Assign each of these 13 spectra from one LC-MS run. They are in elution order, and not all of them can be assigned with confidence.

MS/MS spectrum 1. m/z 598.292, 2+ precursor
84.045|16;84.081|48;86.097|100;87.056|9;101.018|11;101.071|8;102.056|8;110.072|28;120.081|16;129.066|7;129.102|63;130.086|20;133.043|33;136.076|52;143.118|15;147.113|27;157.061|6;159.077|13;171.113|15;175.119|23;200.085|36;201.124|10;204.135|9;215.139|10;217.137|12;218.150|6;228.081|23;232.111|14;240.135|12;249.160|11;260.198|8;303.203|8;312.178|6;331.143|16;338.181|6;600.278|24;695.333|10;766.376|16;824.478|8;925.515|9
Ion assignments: 147.11 is y1 +K, 204.14 is y2 +G, 303.20 is y3 +V, 695.33 is y7, 766.38 is y8 +A, 171.11 is b2 +VA, 331.14 is b3 +C[Carbamidomethyl], 129.10 is y1-H2O, 130.09 is y1-NH3, 143.12 is a2, 84.08 is imm(K-NH3), 133.04 is imm(C(cam)), 136.08 is imm(Y)
Best hit: VAC[Carbamidomethyl]VAGYGDVGK
Reliability: secure, 99%
Modifications: carbamidomethylation on C3
Elemental formula: C51H82N14O17S
Share of listed intensity explained: 43%
Backbone bonds with an ion: 7 of 11
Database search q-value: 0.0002

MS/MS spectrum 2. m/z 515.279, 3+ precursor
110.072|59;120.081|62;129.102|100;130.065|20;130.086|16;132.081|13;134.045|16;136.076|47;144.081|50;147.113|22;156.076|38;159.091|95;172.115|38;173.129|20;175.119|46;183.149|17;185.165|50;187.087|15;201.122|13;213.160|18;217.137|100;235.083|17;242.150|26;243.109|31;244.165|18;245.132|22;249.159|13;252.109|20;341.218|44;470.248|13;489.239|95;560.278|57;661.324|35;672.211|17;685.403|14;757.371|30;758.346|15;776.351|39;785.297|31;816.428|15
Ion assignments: 175.12 is y1 +R, 489.24 is y4 +GQE, 560.28 is y5 +A, 661.32 is y6 +T, 776.35 is y7 +D, 758.35 is y7-H2O, 159.09 is imm(W)
Best hit: VKLQIWDTAGQER
Reliability: uncertain, 60%
Next best: VKLQLWDTAGQER (outside chance, 25%)

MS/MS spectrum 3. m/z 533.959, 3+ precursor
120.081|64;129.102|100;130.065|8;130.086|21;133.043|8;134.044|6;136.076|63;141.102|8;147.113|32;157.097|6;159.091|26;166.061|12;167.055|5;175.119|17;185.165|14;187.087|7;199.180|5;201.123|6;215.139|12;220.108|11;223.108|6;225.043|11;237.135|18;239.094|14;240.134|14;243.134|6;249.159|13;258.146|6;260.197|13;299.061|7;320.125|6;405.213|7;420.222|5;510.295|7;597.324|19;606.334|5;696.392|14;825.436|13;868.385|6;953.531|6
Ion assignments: 147.11 is y1 +K, 260.20 is y2 +I, 510.30 is y4 +SY, 597.32 is y5 +S, 696.39 is y6 +V, 825.44 is y7 +E, 953.53 is y8 +K, 405.21 is b3 +FKE, 129.10 is y1-H2O, 130.09 is y1-NH3, 215.14 is int EI-CO, 240.13 is int KE-H2O, 243.13 is int EI, 258.15 is int KE, 120.08 is imm(F), 136.08 is imm(Y)
Best hit: FKEIEKEVSSYIK
Reliability: secure, 99%
Modifications: none
Elemental formula: C74H118N16O23
Share of listed intensity explained: 63%
Backbone bonds with an ion: 8 of 12
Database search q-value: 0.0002

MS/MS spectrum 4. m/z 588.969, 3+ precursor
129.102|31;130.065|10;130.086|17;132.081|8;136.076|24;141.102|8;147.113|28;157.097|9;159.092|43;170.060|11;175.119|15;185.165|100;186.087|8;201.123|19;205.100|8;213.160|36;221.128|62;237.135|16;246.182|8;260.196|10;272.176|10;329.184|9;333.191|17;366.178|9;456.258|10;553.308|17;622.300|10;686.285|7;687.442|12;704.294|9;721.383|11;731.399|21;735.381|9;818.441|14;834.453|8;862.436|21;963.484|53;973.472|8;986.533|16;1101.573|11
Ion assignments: 175.12 is y1 +R, 818.44 is y7, 986.53 is y9 +PA, 272.18 is a2, 159.09 is imm(W)
Best hit: WIDLHNPATNEVVTR
Reliability: uncertain, 60%

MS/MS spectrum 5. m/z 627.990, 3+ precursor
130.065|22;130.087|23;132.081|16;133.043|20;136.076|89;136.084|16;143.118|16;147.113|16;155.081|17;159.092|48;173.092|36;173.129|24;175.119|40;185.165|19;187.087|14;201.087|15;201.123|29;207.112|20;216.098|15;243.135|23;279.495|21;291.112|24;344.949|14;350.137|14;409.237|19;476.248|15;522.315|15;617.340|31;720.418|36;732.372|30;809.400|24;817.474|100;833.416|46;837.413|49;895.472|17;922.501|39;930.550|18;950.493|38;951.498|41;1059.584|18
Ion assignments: 175.12 is y1 +R, 522.32 is y4 +HPI, 720.42 is y6 +PT, 817.47 is y7 +P, 409.24 is y7^2+, 930.55 is y8 +L, 1059.58 is y9 +E, 350.14 is int SDF
Best hit: AASDFSMIELPPTHPIR
Reliability: probable, 90%
Modifications: none
Elemental formula: C84H132N22O25S
Share of listed intensity explained: 23%
Backbone bonds with an ion: 6 of 16
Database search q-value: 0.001

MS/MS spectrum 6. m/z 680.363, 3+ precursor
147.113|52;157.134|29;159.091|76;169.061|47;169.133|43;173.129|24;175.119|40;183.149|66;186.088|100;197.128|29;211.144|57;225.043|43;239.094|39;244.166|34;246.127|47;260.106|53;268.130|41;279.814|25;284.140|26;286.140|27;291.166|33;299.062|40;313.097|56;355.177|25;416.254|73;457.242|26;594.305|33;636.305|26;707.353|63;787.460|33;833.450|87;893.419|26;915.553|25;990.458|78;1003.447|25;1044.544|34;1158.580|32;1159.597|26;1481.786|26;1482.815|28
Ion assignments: 147.11 is y1 +K, 416.25 is y4 +PAT, 1044.54 is y9, 1158.58 is y10 +N, 1481.79 is y13 +PII, 186.09 is b2 +GQ, 169.06 is b2-NH3, 268.13 is b3-NH3, 159.09 is imm(W)
Best hit: GQVC[Carbamidomethyl]LPIINAENWKPATK
Reliability: probable, 90%
Modifications: carbamidomethylation on C4
Elemental formula: C91H147N25O26S
Share of listed intensity explained: 28%
Backbone bonds with an ion: 6 of 17
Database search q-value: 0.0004

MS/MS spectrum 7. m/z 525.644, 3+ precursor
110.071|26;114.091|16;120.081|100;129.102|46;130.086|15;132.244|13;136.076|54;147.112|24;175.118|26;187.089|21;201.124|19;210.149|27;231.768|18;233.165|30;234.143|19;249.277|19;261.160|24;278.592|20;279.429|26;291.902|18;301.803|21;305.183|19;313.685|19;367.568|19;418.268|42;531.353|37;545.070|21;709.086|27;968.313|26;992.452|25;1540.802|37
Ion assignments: 147.11 is y1 +K, 234.14 is y2 +S, 305.18 is y3 +A, 418.27 is y4 +I, 531.35 is y5 +I, 129.10 is y1-H2O, 130.09 is y1-NH3, 201.12 is y4-NH3^2+, 120.08 is imm(F)
Best hit: KLNPETTLFIIASK
Reliability: probable, 90%
Modifications: none
Elemental formula: C73H123N17O21
Share of listed intensity explained: 38%
Backbone bonds with an ion: 5 of 13
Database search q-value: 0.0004

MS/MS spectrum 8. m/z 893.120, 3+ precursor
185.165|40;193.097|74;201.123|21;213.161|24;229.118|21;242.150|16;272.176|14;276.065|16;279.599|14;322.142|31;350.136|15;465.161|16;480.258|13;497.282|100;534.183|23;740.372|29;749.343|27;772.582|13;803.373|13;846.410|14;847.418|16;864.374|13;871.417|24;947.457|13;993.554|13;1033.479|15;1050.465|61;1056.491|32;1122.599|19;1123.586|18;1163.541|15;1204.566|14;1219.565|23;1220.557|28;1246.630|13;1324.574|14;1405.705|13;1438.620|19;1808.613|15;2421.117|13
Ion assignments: 497.28 is y5, 740.37 is y7 +NE, 871.42 is y8 +M, 1056.49 is y10 +GQ, 1219.57 is y11 +Y, 213.16 is b2 +VI, 1246.63 is b12, 480.26 is y5-NH3, 185.17 is a2, 1220.56 is y11 iso1
Best hit: VISLTDDTSKVSLVYGQMNEPPGAR
Reliability: probable, 90%
Modifications: none
Elemental formula: C115H189N31O40S
Share of listed intensity explained: 35%
Backbone bonds with an ion: 7 of 24
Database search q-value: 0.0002

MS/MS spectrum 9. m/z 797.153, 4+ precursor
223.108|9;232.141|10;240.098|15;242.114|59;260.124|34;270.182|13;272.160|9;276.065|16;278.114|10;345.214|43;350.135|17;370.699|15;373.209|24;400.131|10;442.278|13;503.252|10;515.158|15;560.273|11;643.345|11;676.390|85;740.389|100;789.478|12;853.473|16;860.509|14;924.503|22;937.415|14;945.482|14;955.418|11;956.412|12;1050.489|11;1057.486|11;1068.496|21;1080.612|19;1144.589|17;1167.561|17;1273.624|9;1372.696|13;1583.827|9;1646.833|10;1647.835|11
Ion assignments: 643.35 is y5, 740.39 is y6 +P, 370.70 is y6^2+, 853.47 is y7 +L, 924.50 is y8 +A, 1144.59 is y10 +GY, 1273.62 is y11 +E, 1646.83 is y14 +PIY, 260.12 is b3 +TTG, 373.21 is b4 +I, 442.28 is y4-CH4SO, 676.39 is y6-CH4SO, 789.48 is y7-CH4SO, 860.51 is y8-CH4SO, 1372.70 is y12-CH4SO, 242.11 is b3-H2O, 345.21 is a4, 270.18 is int GIV, 272.16 is int TGI, 350.14 is int YEG, 503.25 is int PIYE, 560.27 is int PIYEG, 1647.84 is y14 iso1
Best hit: TTGIVLDSGDGVSHTVPIYEGYALPHAIM[Oxidation]R
Reliability: probable, 90%
Modifications: oxidation on M29
Elemental formula: C141H221N37O45S
Share of listed intensity explained: 72%
Backbone bonds with an ion: 9 of 29
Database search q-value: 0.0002

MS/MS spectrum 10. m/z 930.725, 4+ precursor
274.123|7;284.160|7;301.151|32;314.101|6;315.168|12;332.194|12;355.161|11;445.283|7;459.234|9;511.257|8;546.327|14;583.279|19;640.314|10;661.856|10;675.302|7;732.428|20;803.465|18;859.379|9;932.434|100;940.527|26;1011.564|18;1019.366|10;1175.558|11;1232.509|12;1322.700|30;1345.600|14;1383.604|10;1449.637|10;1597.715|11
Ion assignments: 332.19 is y3 +QGK, 445.28 is y4 +I, 546.33 is y5 +T, 732.43 is y7 +SV, 803.47 is y8 +A, 940.53 is y9 +H, 1011.56 is y10 +A, 1322.70 is y13 +PDV, 661.86 is y13^2+, 315.17 is y3-NH3, 1175.56 is y22-NH3^2+, 583.28 is b6-NH3, 301.15 is int VSN
Best hit: LGVSNEQVSNVIIWGNHSSTQFPDVAHASVTIQGK
Reliability: uncertain, 60%

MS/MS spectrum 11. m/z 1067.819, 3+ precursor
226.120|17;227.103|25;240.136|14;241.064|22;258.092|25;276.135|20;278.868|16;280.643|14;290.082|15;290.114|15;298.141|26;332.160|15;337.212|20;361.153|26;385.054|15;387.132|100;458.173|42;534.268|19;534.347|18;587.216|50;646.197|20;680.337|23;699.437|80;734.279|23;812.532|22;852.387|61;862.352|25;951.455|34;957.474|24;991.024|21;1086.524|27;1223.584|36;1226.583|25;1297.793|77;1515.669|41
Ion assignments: 957.47 is y8, 1086.52 is y9 +E, 1223.58 is y10 +H, 258.09 is b2 +C[Carbamidomethyl]P, 387.13 is b3 +E, 458.17 is b4 +A, 587.22 is b5 +E, 734.28 is b6 +F, 862.35 is b7 +Q, 298.14 is int PEA, 332.16 is int PSF
Best hit: C[Carbamidomethyl]PEAEFQPSFLGMENAGIHETTYNSIMK
Reliability: probable, 90%
Modifications: carbamidomethylation on C1
Elemental formula: C139H209N35O46S3
Share of listed intensity explained: 37%
Backbone bonds with an ion: 9 of 27
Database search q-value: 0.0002

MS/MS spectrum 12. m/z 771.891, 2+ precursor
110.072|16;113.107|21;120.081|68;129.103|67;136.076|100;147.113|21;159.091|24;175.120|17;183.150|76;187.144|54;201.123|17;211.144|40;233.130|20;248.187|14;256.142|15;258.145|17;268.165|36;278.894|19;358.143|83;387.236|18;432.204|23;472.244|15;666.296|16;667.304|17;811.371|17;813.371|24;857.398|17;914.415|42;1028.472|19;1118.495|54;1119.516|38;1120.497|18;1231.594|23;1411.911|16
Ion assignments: 175.12 is y1 +R, 432.20 is y3 +PC[Carbamidomethyl], 666.30 is y5 +SF, 813.37 is y6 +F, 914.42 is y7 +T, 1118.50 is y9 +GF, 1231.59 is y10 +L, 187.14 is a2, 268.17 is int PLG, 120.08 is imm(F)
Best hit: TLPLGFTFSFPC[Carbamidomethyl]R
Reliability: secure, 99%
Modifications: carbamidomethylation on C12
Elemental formula: C73H107N17O18S
Share of listed intensity explained: 33%
Backbone bonds with an ion: 7 of 12
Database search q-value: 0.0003

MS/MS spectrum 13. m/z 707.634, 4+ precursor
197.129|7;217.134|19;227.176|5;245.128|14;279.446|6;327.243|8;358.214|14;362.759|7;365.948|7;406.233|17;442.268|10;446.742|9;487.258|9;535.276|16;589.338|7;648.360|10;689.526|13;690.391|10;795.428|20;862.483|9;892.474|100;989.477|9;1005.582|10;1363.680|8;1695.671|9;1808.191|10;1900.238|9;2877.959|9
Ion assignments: 406.23 is y4, 535.28 is y5 +E, 648.36 is y6 +L, 795.43 is y7 +F, 892.47 is y8 +P, 446.74 is y8^2+, 1005.58 is y9 +I, 327.24 is b3 +KVV, 442.27 is b4 +D, 589.34 is b5 +F, 690.39 is b6 +T, 862.48 is b8 +TA, 217.13 is int PF-CO, 227.18 is int LL, 245.13 is int PF, 358.21 is int IPF, 487.26 is int PFLE
Best hit: KVVDFTTAKEYADQLLIPFLETSAK
Reliability: probable, 90%
Modifications: none
Elemental formula: C131H207N29O40
Share of listed intensity explained: 75%
Backbone bonds with an ion: 11 of 24
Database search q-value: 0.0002

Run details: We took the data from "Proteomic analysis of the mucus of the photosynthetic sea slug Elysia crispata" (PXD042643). Sample species: Elysia crispata. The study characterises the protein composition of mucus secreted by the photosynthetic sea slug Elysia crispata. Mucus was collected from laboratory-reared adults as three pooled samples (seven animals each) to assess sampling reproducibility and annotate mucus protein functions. Sample details: material: mucus; time: adult. The peptides come from proteins digested with trypsin. Spectra were recorded on Q Exactive using HCD fragmentation.